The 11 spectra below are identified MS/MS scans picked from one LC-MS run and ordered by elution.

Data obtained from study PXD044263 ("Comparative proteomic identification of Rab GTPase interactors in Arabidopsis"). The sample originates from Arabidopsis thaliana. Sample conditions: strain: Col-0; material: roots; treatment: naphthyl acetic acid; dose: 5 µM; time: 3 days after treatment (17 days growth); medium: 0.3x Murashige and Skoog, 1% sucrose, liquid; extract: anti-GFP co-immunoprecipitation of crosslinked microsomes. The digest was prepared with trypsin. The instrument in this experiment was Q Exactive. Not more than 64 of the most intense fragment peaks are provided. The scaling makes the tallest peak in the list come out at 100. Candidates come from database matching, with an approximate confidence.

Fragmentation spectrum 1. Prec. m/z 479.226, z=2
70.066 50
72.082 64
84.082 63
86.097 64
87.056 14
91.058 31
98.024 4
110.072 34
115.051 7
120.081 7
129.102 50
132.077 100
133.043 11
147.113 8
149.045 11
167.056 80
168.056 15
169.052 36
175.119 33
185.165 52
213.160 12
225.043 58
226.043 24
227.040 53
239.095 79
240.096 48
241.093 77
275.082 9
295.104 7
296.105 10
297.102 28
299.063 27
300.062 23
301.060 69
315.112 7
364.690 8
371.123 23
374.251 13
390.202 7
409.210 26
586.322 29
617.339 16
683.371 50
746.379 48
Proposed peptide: NC(+57.02)PPVDQK (high, 95%)
Modifications: carbamidomethylation on C2; Formula: C39H64N12O14S; Theoretical neutral mass: 956.4386 Da; Cleavages seen: 4 of 7; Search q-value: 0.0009
Peak labels: imm P 70.066, imm V 72.082, imm K-NH3 84.082, a1 87.056, y1-H2O 129.102, imm C(cam) 133.043, y1 147.113, b2 275.082, y3 390.202, y5 586.322, y6 683.371

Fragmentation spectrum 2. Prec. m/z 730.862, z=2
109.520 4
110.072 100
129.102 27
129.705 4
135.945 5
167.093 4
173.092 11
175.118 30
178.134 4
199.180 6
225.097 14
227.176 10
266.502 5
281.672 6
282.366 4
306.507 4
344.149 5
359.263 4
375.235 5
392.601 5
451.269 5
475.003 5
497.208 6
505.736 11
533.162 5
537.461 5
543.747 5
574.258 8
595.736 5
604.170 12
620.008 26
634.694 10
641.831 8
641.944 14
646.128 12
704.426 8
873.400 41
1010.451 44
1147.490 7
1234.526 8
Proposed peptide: ILSHHSC(+57.02)HNSIR (very high, 99%)
Modifications: carbamidomethylation on C7; Formula: C60H97N23O18S; Theoretical neutral mass: 1459.7103 Da; Cleavages seen: 6 of 11; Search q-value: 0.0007
Peak labels: imm H 110.072, y1 175.118, a2 199.180, internal-SH 225.097, b2 227.176, y3 375.235, b4 451.269, y8^2+ 505.736, b9^2+ 543.747, y9^2+ 574.258, y7 873.400, y8 1010.451, y10 1234.526

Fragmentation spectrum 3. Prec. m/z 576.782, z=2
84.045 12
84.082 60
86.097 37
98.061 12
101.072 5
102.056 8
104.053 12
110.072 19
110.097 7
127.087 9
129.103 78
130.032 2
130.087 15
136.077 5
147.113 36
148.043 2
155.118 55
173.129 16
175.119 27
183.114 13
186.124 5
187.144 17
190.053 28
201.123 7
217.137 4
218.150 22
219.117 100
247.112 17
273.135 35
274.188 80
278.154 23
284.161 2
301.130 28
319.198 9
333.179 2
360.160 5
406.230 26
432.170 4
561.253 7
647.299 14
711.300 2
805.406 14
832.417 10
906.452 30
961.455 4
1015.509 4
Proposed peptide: M(+15.99)VTGDNISTAK (very high, 99%)
Modifications: oxidation on M1; Formula: C46H81N13O19S; Theoretical neutral mass: 1151.5492 Da; Cleavages seen: 6 of 10; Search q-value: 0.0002
Peak labels: imm K-NH3 84.082, imm L/I 86.097, imm M 104.053, y1-H2O 129.103, y1-NH3 130.087, y1 147.113, b2-CH4SO 183.114, y2-NH3 201.123, y2 218.150, a2 219.117, b2 247.112, b3-CH4SO 284.161, y3 319.198, y4 406.230, y8 805.406, y9 906.452

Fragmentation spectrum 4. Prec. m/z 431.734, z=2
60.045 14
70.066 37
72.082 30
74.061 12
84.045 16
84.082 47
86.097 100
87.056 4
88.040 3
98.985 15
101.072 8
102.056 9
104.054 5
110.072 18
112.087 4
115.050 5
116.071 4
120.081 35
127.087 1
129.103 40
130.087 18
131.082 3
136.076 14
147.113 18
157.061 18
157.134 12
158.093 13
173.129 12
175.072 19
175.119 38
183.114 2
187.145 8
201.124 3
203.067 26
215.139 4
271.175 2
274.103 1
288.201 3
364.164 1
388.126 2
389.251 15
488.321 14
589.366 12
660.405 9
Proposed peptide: SDATVTLR (very high, 99%)
Modifications: none; Formula: C35H63N11O14; Theoretical neutral mass: 861.4556 Da; Cleavages seen: 6 of 7; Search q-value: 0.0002
Peak labels: a1 60.045, imm V 72.082, imm T 74.061, imm L/I 86.097, imm D 88.040, imm R-NH3 112.087, y1-NH3 158.093, internal-TV-CO 173.129, a2 175.072, y1 175.119, internal-TV-H2O 183.114, internal-TL-CO 187.145, internal-TV 201.124, b2 203.067, internal-TL 215.139, y2-NH3 271.175, b3 274.103, y2 288.201, y3 389.251, y4 488.321, y5 589.366, y6 660.405

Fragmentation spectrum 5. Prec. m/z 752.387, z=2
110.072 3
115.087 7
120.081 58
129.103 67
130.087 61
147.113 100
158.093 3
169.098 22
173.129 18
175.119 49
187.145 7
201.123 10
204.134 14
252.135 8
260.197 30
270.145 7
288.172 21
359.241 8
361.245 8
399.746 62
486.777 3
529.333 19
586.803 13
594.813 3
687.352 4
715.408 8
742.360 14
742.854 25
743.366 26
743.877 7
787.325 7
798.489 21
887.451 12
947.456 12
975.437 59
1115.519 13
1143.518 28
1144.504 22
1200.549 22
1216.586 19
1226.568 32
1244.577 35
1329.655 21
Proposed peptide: LSDTDSRAEPATIK (very high, 98%)
Modifications: none; Formula: C62H106N18O25; Theoretical neutral mass: 1502.7577 Da; Cleavages seen: 7 of 13; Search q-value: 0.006; Protein match: Ras-related protein RABE1c (RABE1C, P28186)
Peak labels: y1-H2O 129.103, y1-NH3 130.087, y1 147.113, internal-PA 169.098, a2 173.129, b2 201.123, internal-PAT-H2O 252.135, y2 260.197, internal-PAT 270.145, y3 361.245, y9^2+ 486.777, y5 529.333, y11^2+ 594.813, precursor-NH3^2+ 743.877, b9 975.437, b11 1143.518, a12 1216.586, b12-H2O 1226.568, b12 1244.577

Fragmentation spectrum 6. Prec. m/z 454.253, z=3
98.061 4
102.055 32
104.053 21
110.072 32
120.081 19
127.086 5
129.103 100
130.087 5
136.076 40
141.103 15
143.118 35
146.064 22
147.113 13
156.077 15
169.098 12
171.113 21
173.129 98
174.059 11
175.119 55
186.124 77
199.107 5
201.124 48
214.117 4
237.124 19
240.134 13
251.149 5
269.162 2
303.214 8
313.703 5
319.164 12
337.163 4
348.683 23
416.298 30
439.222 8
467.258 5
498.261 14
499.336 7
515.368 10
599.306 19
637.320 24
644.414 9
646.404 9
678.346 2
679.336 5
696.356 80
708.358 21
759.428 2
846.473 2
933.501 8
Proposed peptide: EKGLSSDEVLKR (very high, 99%)
Modifications: none; Formula: C57H101N17O21; Theoretical neutral mass: 1359.7358 Da; Cleavages seen: 8 of 11; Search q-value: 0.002
Peak labels: a1 102.055, y1 175.119, b2-H2O 240.134, y2 303.214, y5-H2O^2+ 313.703, y3 416.298, y8^2+ 467.258, b5-NH3 498.261, y4 515.368, y5 644.414, y6 759.428, y7 846.473, y8 933.501

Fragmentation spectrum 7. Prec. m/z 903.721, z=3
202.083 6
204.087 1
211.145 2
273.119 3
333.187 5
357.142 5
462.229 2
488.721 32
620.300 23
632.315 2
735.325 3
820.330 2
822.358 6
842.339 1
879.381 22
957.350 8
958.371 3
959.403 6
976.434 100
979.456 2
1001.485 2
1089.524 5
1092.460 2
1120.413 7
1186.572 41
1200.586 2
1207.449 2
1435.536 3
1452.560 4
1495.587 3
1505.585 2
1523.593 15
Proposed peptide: SNATSEDHDYSTSGAPLPGSDSAEASR (very high, 99%)
Modifications: none; Formula: C108H165N33O49; Theoretical neutral mass: 2708.1434 Da; Cleavages seen: 16 of 26; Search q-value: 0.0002
Peak labels: b2 202.083, internal-PL 211.145, b3 273.119, y3 333.187, b4-NH3 357.142, y4 462.229, y10^2+ 488.721, y6 620.300, y7 735.325, y8 822.358, b8 842.339, y9 879.381, b9 957.350, y10-NH3 959.403, y10 976.434, y11 1089.524, b10 1120.413, y12 1186.572, b11 1207.449, b14-NH3 1435.536, b14 1452.560, a15 1495.587, b15-H2O 1505.585, b15 1523.593

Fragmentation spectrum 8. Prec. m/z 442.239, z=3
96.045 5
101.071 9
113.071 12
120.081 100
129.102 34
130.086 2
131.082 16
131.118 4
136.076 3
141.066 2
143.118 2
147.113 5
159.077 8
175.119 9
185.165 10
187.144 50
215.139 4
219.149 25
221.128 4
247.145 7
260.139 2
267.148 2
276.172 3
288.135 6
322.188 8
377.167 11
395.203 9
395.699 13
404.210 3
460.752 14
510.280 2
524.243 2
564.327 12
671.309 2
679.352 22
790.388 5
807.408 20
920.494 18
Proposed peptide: GTFVLQDNKFR (very high, 99%)
Modifications: none; Formula: C60H93N17O17; Theoretical neutral mass: 1323.6935 Da; Cleavages seen: 8 of 10; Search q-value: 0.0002
Peak labels: imm Q 101.071, imm F 120.081, a2 131.082, b2-H2O 141.066, b2 159.077, y1 175.119, internal-FV-CO 219.149, internal-FV 247.145, internal-KF 276.172, b3-H2O 288.135, y2 322.188, y6-H2O^2+ 395.203, y6-NH3^2+ 395.699, y6^2+ 404.210, y7^2+ 460.752, y8^2+ 510.280, y4 564.327, y5 679.352, y6-NH3 790.388, y6 807.408, y7 920.494

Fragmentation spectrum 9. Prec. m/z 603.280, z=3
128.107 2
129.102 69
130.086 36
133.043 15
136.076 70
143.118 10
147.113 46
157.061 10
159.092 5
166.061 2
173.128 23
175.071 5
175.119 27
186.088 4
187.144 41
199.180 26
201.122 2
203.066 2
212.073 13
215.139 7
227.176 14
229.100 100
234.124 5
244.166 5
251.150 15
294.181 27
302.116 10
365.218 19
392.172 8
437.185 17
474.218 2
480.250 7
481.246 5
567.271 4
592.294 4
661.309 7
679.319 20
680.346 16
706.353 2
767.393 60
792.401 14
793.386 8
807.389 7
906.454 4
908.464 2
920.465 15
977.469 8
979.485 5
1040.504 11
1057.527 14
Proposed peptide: SDC(+57.02)FQIHQLSTVGC(+57.02)R (very high, 99%)
Modifications: carbamidomethylation on C3 and carbamidomethylation on C14; Formula: C74H118N24O25S2; Theoretical neutral mass: 1806.8141 Da; Cleavages seen: 8 of 14; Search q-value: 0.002
Peak labels: imm C(cam) 133.043, a2 175.071, y1 175.119, b2 203.066, y3 392.172, y4-NH3 474.218, y5 592.294, y6-H2O 661.309, y6 679.319, y7 792.401, y8 920.465, y9-NH3 1040.504, y9 1057.527

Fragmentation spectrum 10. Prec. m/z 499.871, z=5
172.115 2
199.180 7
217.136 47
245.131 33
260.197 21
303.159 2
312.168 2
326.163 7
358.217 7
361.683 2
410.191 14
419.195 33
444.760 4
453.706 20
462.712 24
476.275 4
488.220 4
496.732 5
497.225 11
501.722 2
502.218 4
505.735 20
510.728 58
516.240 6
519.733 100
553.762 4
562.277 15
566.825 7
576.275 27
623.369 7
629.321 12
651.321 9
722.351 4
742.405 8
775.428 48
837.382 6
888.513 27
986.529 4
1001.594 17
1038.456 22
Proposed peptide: ELRDHADSNIVIMLIGNKTDLK (very high, 99%)
Modifications: none; Formula: C107H183N31O35S; Theoretical neutral mass: 2494.3214 Da; Cleavages seen: 13 of 21; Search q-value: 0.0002
Peak labels: internal-IM-CO 217.136, internal-IM 245.131, y2 260.197, b5^2+ 326.163, internal-IML 358.217, b6^2+ 361.683, b7-H2O^2+ 410.191, b7^2+ 419.195, y8^2+ 444.760, b8-H2O^2+ 453.706, b8^2+ 462.712, y4 476.275, b9-H2O^2+ 510.728, b9^2+ 519.733, y10^2+ 566.825, b10^2+ 576.275, y11^2+ 623.369, b5 651.321, b6 722.351, y7 775.428, b7 837.382, y8 888.513, y9 1001.594, b9 1038.456

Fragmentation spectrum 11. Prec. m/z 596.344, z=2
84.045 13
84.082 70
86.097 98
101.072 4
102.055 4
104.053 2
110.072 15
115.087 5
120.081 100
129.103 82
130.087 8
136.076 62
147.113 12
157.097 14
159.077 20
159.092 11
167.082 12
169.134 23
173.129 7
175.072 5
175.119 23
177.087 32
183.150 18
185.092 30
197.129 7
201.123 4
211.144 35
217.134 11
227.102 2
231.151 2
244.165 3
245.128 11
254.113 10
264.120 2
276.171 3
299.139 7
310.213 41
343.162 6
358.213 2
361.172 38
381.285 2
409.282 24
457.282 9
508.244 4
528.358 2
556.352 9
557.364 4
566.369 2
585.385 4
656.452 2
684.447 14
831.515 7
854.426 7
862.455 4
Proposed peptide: KFPLVVFPSSA (very high, 99%)
Modifications: none; Formula: C59H90N12O14; Theoretical neutral mass: 1190.6699 Da; Cleavages seen: 6 of 10; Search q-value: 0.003
Peak labels: imm K-NH3 84.082, imm L/I 86.097, imm F 120.081, y2-H2O 159.077, y2 177.087, y3 264.120, b2 276.171, internal-PLV 310.213, y4-H2O 343.162, internal-FPL 358.213, y4 361.172, internal-PLVV 409.282, internal-FPLV 457.282, y5 508.244, internal-PLVVF 556.352, b5 585.385, a6 656.452, b6 684.447, b7 831.515